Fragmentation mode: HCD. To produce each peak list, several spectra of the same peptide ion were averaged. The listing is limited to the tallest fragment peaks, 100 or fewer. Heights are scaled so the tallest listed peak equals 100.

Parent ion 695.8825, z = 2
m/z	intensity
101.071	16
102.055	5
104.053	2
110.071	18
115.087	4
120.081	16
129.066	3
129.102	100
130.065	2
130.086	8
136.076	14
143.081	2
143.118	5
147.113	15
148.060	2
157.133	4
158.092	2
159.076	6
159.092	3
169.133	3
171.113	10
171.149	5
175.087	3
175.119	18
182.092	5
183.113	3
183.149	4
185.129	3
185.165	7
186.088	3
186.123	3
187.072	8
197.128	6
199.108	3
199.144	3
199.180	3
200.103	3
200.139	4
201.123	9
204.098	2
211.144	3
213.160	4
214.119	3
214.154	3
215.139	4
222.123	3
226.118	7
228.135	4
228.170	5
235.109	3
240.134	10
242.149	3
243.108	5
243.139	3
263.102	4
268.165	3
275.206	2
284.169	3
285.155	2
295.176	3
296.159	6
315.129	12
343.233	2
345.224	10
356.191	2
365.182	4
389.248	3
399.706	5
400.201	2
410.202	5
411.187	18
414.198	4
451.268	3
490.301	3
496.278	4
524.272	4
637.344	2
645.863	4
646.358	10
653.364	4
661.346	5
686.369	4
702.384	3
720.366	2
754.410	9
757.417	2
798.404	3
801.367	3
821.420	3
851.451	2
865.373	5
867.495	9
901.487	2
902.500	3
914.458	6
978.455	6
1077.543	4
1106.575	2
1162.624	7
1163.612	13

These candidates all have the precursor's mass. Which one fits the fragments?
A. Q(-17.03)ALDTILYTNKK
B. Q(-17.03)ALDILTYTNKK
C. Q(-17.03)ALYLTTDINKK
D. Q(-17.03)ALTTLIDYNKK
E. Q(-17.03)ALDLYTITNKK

Answer B: Q(-17.03)ALDILTYTNKK.

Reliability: very strong
What each peak is: y1-H2O (129.102); b4 (411.187); y1 (147.113); imm. Y (136.076); y7 (867.495); y6 (754.410); y1-NH3 (130.086); b3 (296.159); b5 (524.272); y5 (653.364); a5 (496.278); a3 (268.165); y4 (490.301); y3 (389.248); y2 (275.206); b6 (637.344); b8 (901.487)